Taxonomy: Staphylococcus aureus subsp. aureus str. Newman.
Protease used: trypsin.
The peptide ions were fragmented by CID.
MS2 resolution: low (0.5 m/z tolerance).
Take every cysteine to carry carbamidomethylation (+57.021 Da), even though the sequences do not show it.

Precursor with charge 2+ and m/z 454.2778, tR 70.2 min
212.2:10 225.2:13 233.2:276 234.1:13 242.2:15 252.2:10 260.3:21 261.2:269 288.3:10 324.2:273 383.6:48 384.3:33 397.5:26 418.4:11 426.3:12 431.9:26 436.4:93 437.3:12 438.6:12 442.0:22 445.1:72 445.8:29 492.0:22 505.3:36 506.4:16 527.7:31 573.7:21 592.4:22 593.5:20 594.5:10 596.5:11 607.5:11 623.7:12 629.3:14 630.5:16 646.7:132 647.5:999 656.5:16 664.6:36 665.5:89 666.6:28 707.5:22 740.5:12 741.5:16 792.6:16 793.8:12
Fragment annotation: [(233.2, "a2"), (261.2, "b2"), (324.2, "y6^2"), (436.4, "y4"), (437.3, "y4 isotope"), (647.5, "y6")]
Possible sequences:
- LFPNIAPK[+8.0142] (confidence 0.95)
Calculated mass: 906.5418 Da
Backbone bonds with an ion: 2 of 7
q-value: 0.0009
Source protein: Putative peptidyl-prolyl cis-trans isomerase (SAV0954, Q99VD4)
Location: 31-38
Taxon: Staphylococcus aureus
Precursor neutral mass: 906.541 Da